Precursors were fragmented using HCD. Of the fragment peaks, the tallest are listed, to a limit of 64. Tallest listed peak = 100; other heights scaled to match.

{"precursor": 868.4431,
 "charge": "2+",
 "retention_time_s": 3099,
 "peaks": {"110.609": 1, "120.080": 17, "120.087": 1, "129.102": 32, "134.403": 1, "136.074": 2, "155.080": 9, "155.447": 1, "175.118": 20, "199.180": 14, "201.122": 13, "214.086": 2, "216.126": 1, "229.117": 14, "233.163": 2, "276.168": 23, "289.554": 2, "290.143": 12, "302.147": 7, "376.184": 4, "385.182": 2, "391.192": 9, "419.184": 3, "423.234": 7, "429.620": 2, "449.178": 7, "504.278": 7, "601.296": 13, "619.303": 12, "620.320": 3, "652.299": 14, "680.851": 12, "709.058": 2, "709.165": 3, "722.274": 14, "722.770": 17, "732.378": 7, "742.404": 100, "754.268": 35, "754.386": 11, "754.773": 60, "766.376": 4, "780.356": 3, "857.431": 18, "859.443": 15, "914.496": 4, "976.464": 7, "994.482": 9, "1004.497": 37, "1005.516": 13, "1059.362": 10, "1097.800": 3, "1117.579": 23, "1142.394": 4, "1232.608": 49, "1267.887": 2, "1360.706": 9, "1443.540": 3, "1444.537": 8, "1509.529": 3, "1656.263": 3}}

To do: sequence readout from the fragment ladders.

Charge 2+ and m/z 868.4431 put the neutral mass of the precursor at 1734.872 Da.

Stepping through the y ions from the C-terminus, beginning from water plus a proton (19.018):
y1 175.118: +156.100 = R
y2 290.143: +115.025 = D
y3 419.184: +129.041 = E
y(n) 742.404: +323.220 = a gap, not read here
y(n) 857.431: +115.027 = D
y(n) 1004.497: +147.066 = F
y(n) 1117.579: +113.082 = L/I
y(n) 1232.608: +115.029 = D
y(n) 1360.706: +128.098 = K
Between the last y ion and the whole peptide (MH+): 375.17 = a gap, not read here

b ions read from the N-terminal end; the starting point is a proton (1.007):
b2 229.117: +228.110 = tentatively D + L/I, or E + V, or M + P, order unknown
b3 376.184: +147.067 = F
b4 504.278: +128.094 = K
b5 619.303: +115.025 = D
b(n) 994.482: +375.179 = a gap, not read here

Putting the steps together: [228.110 Da]FKDLFD[323.220 Da]EDR. This is not a full sequence. L is written for L/I.

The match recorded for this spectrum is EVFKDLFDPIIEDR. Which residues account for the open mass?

EV accounts for the 228.110 gap (calc. 228.111).
PII accounts for the 323.220 gap (calc. 323.221).
Whole peptide: calculated 1734.883 Da, measured 1734.872.

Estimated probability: 0.99
Annotated peaks: y6 at 742.404, y10 at 1232.608, y8 at 1004.497, y9 at 1117.579, internal FK at 276.168, y1 at 175.118, y7 at 857.431, imm(F) at 120.080, prec-H2O²⁺ at 859.443, b2 at 229.117, a2 at 201.122, b5-H2O at 601.296, y11²⁺ at 680.851, b5 at 619.303, y2 at 290.143, y12²⁺ at 754.386, y11 at 1360.706, b8 at 994.482, internal FKD at 391.192, b4 at 504.278, b8-H2O at 976.464, b3 at 376.184, y3 at 419.184